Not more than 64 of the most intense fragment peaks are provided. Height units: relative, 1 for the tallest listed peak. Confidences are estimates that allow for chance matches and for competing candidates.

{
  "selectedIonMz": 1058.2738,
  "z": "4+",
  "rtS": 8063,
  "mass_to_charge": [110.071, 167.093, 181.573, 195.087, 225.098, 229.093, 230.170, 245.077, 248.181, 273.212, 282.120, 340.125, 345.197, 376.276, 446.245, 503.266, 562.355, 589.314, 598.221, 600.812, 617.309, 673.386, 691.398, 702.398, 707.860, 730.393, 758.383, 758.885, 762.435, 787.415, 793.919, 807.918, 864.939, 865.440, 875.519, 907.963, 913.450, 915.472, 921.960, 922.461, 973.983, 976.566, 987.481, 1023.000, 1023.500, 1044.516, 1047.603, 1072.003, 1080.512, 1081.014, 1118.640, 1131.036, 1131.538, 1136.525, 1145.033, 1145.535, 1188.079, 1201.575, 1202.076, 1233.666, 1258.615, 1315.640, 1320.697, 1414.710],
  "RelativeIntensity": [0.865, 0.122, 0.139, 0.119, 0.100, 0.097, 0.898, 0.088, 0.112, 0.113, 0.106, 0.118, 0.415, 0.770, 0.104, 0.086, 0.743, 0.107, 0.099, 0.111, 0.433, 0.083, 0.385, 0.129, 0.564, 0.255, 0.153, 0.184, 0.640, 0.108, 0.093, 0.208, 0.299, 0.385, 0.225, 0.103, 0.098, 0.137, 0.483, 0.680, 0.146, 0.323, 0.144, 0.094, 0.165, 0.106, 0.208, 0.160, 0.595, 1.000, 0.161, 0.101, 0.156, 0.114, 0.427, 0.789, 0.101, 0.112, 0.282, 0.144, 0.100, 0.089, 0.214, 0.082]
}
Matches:
  [TMT6plex]-DTGNIGQERVDTVNNMADELINSGHSDAATIAEWK[TMT6plex], 99%
Elemental formula: C172[13C]8H287N49[15N]2O64S | Calculated monoisotopic mass: 4229.0701 Da | Explained intensity: 92% | From protein: Spectrin beta chain, non-erythrocytic 1 (Sptbn1, Q62261) | Protein's organism: Mus musculus | Order not shown by the fragments: V10-D11, I21-H25
Explained peaks:
110.071: imm. H
167.093: int. GH-CO
195.087: int. GH
225.098: int. HS
229.093: int. NN
230.170: cleaved tag
245.077: int. DE
282.120: int. SGH
340.125: int. HSD
345.197: b1
376.276: y1
446.245: b2
503.266: b3
562.355: y2
589.314: a4
600.812: b9++
617.309: b4
673.386: y3-H2O
691.398: y3
702.398: a5
707.860: b11++
730.393: b5
758.383: b12++
758.885: b12++ iso1
762.435: y4
787.415: b6
807.918: b13++
864.939: b14++
865.440: b14++ iso1
875.519: y5
913.450: b15-NH3++
915.472: b7
921.960: b15++
922.461: b15++ iso1
976.566: y6
987.481: b16++
1023.000: b17++
1023.500: b17++ iso1
1044.516: b8
1047.603: y7
1072.003: b18-NH3++
1080.512: b18++
1081.014: b18++ iso1
1118.640: y8
1136.525: b19-NH3++
1145.033: b19++
1145.535: b19++ iso1
1201.575: b20++
1202.076: b20++ iso1
1233.666: y9
1320.697: y10
1414.710: b11

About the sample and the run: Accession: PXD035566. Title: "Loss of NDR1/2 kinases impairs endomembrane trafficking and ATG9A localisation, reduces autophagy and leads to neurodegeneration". Species of origin: Mus musculus. Recorded for this sample: strain: C57BL/6J background; material: hippocampus; time: postnatal day 20; extract: total proteome (phospho-enrichment flow-through), high-pH reversed-phase fraction; tmt mix: 5 control and 5 Ndr1/2 double knockout hippocampi; fraction: high-pH fraction 4. Proteolytic enzyme: trypsin. MS2 spectra: HCD, acquired on Orbitrap Eclipse.